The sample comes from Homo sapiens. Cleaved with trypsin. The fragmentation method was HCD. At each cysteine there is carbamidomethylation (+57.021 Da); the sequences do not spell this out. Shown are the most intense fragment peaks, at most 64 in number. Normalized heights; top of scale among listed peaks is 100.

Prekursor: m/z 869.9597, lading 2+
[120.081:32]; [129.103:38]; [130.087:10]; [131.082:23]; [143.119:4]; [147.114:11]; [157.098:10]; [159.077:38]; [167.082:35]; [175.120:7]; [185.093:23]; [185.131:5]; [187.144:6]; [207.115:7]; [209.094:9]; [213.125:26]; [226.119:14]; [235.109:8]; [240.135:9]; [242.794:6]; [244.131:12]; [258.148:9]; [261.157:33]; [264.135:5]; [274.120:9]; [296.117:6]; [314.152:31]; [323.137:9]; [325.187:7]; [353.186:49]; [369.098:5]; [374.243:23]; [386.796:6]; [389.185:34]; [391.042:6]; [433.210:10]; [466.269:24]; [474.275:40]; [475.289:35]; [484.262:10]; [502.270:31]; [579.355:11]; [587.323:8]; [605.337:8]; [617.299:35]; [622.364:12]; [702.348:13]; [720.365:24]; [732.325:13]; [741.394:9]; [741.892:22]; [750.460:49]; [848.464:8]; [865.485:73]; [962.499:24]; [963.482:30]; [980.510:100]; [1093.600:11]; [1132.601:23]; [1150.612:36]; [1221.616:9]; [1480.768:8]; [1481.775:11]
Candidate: SAVPSFGIN[+0.9840]DKFTLNK
Assignment confidence: 0.99
Runners-up: none found
Modifications: deamidation on N9; Formula: C79H123N19O25; Theoretical neutral mass: 1737.8938 Da; Error: +6.4 ppm; Explained intensity: 69%; Cleavages seen: 12 of 15; Neutral mass: 1737.905 Da; Order not shown by the fragments: S1-A2, P4-F6
Peak assignments: 980.510: y8+, 865.485: y7+, 750.460: y6+, 129.103: y1-H2O+, 159.077: b2+, 1150.612: y10+, 617.299: int PSFGIN[+0.9840], 167.082: int PS-H2O, 475.289: y4+, 389.185: int PSFG, 261.157: y2+, 120.081: imm F, 502.270: int PSFGI, 963.482: y8-NH3+, 962.499: y8-H2O+, 374.243: y3+, 1132.601: y10-H2O+, 131.082: a2+, 185.093: int PS, 244.131: y2-NH3+, 622.364: y5+, 1093.600: y9+, 1481.775: y13+, 147.114: y1+, 157.098: int PS-CO, 130.087: y1-NH3+, 433.210: int FGIN[+0.9840], 240.135: b3-H2O+, 258.148: b3+, 741.394: y13++, 848.464: y7-NH3+, 605.337: y5-NH3+, 235.109: int SF, 207.115: int SF-CO